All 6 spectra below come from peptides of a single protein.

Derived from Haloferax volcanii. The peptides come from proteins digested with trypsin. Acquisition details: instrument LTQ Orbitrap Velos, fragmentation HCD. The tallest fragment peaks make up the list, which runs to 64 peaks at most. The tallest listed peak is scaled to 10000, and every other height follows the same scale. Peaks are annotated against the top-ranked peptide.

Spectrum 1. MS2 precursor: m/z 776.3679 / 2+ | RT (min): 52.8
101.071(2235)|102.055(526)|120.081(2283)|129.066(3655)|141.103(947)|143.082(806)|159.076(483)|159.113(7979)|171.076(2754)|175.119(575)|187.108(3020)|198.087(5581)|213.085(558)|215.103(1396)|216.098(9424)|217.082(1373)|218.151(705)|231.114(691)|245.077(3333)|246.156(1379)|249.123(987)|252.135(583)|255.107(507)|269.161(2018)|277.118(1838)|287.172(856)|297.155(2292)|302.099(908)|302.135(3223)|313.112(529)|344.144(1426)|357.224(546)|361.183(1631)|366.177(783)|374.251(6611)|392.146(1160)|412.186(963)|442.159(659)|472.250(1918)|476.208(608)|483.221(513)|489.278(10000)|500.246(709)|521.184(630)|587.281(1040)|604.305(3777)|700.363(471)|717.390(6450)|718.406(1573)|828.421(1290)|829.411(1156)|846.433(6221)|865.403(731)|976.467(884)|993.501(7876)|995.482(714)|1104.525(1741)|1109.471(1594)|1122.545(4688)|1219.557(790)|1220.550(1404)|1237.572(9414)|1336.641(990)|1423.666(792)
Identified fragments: 218.151 y2 +AK, 374.251 y3 +R, 489.278 y4 +D, 604.305 y5 +D, 717.390 y6 +L, 846.433 y7 +E, 993.501 y8 +F, 1122.545 y9 +E, 1237.572 y10 +D, 1336.641 y11 +V, 1423.666 y12 +S, 129.066 b2 +GA, 216.098 b3 +S, 357.224 y3-17, 472.250 y4-17, 587.281 y5-17, 700.363 y6-17, 828.421 y7-18, 829.411 y7-17, 976.467 y8-17, 1104.525 y9-18, 1219.557 y10-18, 1220.550 y10-17, 198.087 b3-18, 297.155 b4-18, 412.186 b5-18, 101.071 a2, 159.076 int(AS), 159.113 int(SV-28), 187.108 int(SV), 215.103 int(VD), 217.082 int(DE-28), 245.077 int(DE), 249.123 int(EF-28), 277.118 int(EF), 302.135 int(SVD), 344.144 int(VDE), 392.146 int(DEF), 500.246 int(LDDR), 102.055 immonium E, 120.081 immonium F
Peptide call: GASVDEFELDDRAK
Reliability: very high, 99%
Other possibilities: -

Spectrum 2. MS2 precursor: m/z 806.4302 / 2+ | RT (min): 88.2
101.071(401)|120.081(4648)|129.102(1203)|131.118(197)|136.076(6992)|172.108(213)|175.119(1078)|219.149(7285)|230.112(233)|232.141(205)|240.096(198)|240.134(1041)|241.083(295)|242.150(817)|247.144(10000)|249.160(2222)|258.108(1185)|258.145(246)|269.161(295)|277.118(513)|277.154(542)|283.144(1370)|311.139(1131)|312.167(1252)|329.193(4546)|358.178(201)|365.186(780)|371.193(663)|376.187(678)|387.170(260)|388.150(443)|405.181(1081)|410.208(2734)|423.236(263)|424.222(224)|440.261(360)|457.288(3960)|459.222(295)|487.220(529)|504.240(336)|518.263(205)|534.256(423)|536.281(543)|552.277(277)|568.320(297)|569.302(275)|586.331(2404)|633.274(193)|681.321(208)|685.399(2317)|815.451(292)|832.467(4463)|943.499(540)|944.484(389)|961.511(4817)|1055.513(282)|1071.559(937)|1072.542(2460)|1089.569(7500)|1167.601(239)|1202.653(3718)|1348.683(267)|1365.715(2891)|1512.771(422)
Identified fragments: 175.119 y1 +R, 232.141 y2 +G, 329.193 y3 +P, 457.288 y4 +K, 586.331 y5 +E, 685.399 y6 +V, 832.467 y7 +F, 961.511 y8 +E, 1089.569 y9 +Q, 1202.653 y10 +I, 1365.715 y11 +Y, 247.144 b2 +VF, 410.208 b3 +Y, 312.167 y3-17, 440.261 y4-17, 568.320 y5-18, 569.302 y5-17, 943.499 y8-18, 944.484 y8-17, 1071.559 y9-18, 1072.542 y9-17, 536.281 y9-18(2+), 1348.683 y11-17, 219.149 a2, 230.112 int(QE-28), 240.096 int(QE-18), 240.134 int(EK-18), 242.150 int(IQ), 249.160 int(YI-28), 258.108 int(QE), 258.145 int(EK), 277.118 int(EF), 277.154 int(YI), 283.144 int(FY-28), 311.139 int(FY), 358.178 int(EFV-18), 371.193 int(IQE), 376.187 int(EFV), 424.222 int(FYI), 518.263 int(IQEF), 534.256 int(YIQE), 101.071 immonium Q, 120.081 immonium F, 136.076 immonium Y
Peptide call: VFYIQEFVEKPGR
Reliability: very high, 99%
Other possibilities: -

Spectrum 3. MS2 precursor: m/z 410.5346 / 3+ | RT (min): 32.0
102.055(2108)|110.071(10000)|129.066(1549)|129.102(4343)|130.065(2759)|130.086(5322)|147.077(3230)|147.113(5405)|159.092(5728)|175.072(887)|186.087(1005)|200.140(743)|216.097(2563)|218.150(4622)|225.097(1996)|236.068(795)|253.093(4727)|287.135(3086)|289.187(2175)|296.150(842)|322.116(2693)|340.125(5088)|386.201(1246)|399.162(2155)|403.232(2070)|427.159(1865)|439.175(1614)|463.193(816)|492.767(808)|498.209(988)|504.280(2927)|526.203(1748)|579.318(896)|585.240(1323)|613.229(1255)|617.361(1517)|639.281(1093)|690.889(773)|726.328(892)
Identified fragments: 147.113 y1 +K, 218.150 y2 +A, 289.187 y3 +A, 403.232 y4 +N, 504.280 y5 +T, 617.361 y6 +L, 175.072 b2 +SS, 427.159 b4 +DH, 726.328 b6 +WL, 129.102 y1-18, 130.086 y1-17, 200.140 y2-18, 386.201 y4-17, 498.209 b9-17(2+), 147.077 a2, 399.162 a4, 186.087 int(NA), 216.097 int(TN), 225.097 int(DH-28), 253.093 int(DH), 287.135 int(TNA), 322.116 int(SDH-18), 340.125 int(SDH), 439.175 int(DHW), 526.203 int(SDHW), 110.071 immonium H, 159.092 immonium W
Peptide call: SSDHWLTNAAK
Reliability: very high, 99%
Other possibilities: -

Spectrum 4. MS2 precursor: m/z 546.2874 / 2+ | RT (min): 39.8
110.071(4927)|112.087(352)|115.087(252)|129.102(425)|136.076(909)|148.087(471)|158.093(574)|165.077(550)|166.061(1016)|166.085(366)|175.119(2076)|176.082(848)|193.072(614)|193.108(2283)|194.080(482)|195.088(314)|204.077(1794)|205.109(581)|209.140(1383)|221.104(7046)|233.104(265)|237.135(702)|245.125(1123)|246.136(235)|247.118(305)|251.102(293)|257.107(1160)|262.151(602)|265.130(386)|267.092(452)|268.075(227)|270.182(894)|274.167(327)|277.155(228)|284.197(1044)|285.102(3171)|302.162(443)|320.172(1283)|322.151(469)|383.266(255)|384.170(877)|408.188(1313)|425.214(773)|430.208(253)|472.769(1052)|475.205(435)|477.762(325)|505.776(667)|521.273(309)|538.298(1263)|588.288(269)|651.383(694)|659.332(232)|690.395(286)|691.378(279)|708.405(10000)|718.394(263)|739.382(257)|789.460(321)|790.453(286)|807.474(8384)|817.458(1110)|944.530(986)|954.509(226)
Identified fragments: 175.119 y1 +R, 262.151 y2 +S, 425.214 y3 +Y, 538.298 y4 +L, 651.383 y5 +L, 708.405 y6 +G, 807.474 y7 +V, 944.530 y8 +H, 472.769 y8(2+), 285.102 b2 +M[Oxidation]H, 384.170 b3 +V, 158.093 y1-17, 245.125 y2-17, 408.188 y3-17, 521.273 y4-17, 690.395 y6-18, 691.378 y6-17, 789.460 y7-18, 790.453 y7-17, 221.104 b2-64, 267.092 b2-18, 320.172 b3-64, 257.107 a2, 209.140 int(HV-28), 237.135 int(HV), 251.102 int(YS), 270.182 int(VGL), 277.155 int(LY), 284.197 int(GLL), 383.266 int(VGLL), 110.071 immonium H, 112.087 immonium R-17, 136.076 immonium Y
Peptide call: M[Oxidation]HVGLLYSR
Reliability: very high, 99%
Other possibilities: -

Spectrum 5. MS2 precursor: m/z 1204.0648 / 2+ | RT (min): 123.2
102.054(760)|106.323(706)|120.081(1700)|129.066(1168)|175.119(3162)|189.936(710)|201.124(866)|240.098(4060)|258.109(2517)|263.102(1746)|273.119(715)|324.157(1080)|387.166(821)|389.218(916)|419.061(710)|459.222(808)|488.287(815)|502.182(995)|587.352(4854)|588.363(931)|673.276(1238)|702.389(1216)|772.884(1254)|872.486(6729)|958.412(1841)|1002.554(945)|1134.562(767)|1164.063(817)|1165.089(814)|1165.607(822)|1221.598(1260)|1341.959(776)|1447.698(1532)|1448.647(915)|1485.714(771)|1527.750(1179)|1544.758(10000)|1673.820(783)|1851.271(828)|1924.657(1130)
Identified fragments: 175.119 y1 +R, 389.218 y3 +VD, 488.287 y4 +V, 587.352 y5 +V, 702.389 y6 +D, 872.486 y8 +GL, 1134.562 y10 +FD, 1221.598 y11 +S, 1447.698 y13 +PE, 1544.758 y14 +P, 772.884 y14(2+), 1673.820 y15 +E, 258.109 b2 +EQ, 273.119 y2-17, 1527.750 y14-17, 240.098 b2-18, 387.166 b3-18, 102.054 a1, 263.102 int(FD), 324.157 int(EPP), 120.081 immonium F
Peptide call: EQFDLTEPPESFDGLDVVVDR
Reliability: very high, 99%
Other possibilities: -

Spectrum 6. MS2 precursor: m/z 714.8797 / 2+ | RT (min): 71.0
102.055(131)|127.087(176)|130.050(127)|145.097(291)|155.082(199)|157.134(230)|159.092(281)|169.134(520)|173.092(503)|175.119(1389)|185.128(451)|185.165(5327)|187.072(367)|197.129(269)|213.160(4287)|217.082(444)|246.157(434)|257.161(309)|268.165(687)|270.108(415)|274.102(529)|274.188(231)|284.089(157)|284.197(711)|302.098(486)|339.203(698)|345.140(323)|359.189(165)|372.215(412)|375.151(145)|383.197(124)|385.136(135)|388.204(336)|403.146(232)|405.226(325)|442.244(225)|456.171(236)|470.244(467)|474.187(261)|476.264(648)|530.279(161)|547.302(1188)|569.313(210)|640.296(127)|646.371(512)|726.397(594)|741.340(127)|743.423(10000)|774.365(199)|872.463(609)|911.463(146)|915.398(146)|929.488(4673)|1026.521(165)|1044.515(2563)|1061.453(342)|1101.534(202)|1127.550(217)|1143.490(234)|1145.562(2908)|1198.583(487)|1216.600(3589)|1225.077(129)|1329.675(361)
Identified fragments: 175.119 y1 +R, 274.188 y2 +V, 405.226 y3 +M, 476.264 y4 +A, 547.302 y5 +A, 646.371 y6 +V, 743.423 y7 +P, 372.215 y7(2+), 872.463 y8 +E, 929.488 y9 +G, 1044.515 y10 +D, 1145.562 y11 +T, 1216.600 y12 +A, 1329.675 y13 +L, 213.160 b2 +VL, 284.197 b3 +A, 257.161 y2-17, 388.204 y3-17, 530.279 y5-17, 726.397 y7-17, 1127.550 y11-18, 1198.583 y12-18, 185.165 a2, 145.097 int(AT-28), 155.082 int(AT-18), 157.134 int(LA-28), 169.134 int(PV-28), 173.092 int(AT), 185.128 int(LA), 187.072 int(GE), 197.129 int(PV), 217.082 int(TD), 268.165 int(PVA), 274.102 int(TDG), 284.089 int(DGE-18), 302.098 int(DGE), 339.203 int(PVAA), 345.140 int(ATDG), 403.146 int(TDGE), 470.244 int(PVAAM), 569.313 int(PVAAMV), 102.055 immonium E
Peptide call: VLATDGEPVAAMVR
Reliability: very high, 99%
Other possibilities: -

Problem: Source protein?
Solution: Lysine biosynthesis protein LysX (lysX, A0A558G954).

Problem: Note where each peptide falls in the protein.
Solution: MHVGLLYSR (1-9), EQFDLTEPPESFDGLDVVVDR (36-56), VFYIQEFVEKPGR (166-178), VLATDGEPVAAMVR (182-195), SSDHWLTNAAK (196-206), GASVDEFELDDRAK (207-220).

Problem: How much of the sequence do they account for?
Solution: Covered: 82 of 291 residues = 28%.